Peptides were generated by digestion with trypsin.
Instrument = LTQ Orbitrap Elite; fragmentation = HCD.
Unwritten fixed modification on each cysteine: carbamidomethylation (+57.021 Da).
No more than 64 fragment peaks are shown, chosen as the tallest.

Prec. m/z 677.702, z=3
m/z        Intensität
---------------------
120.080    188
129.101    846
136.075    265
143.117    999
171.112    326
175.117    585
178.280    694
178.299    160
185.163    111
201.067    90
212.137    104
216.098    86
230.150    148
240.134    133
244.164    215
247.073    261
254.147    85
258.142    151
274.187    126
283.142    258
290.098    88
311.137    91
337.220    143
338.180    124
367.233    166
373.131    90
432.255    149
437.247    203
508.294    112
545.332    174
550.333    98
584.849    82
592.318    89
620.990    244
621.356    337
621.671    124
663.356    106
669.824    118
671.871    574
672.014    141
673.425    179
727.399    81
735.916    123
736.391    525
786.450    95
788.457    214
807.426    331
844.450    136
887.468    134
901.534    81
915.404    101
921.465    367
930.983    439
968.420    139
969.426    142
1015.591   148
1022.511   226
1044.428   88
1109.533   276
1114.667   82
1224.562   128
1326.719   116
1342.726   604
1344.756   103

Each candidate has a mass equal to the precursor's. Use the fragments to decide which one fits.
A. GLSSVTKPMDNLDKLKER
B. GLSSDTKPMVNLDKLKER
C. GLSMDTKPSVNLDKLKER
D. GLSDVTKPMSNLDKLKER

Candidate B. b and y ions with a match: 13 for A, 18 for B, 14 for C and 13 for D.

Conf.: 0.99
Interpreted peaks: 175.12 -> y1, 432.26 -> y3, 545.33 -> y4, 673.43 -> y5, 337.22 -> y5(2+), 788.46 -> y6, 901.53 -> y7, 1015.59 -> y8, 508.29 -> y8(2+), 1114.67 -> y9, 1342.73 -> y11, 671.87 -> y11(2+), 735.92 -> y12(2+), 786.45 -> y13(2+), 887.47 -> y15(2+), 930.98 -> y16(2+), 620.99 -> y16(3+), 171.11 -> b2, 258.14 -> b3, 663.36 -> y11-NH3(2+), 727.40 -> y12-NH3(2+), 240.13 -> b3-H2O, 143.12 -> a2, 230.15 -> a3, 672.01 -> prec-NH3(3+), 290.10 -> int(SSD)
Probably co-isolated: MDSTNADALYVR [z=2] - 247.07 -> b2, 274.19 -> y2, 437.25 -> y3, 550.33 -> y4, 736.39 -> y6, 807.43 -> y7, 921.47 -> y8, 1022.51 -> y9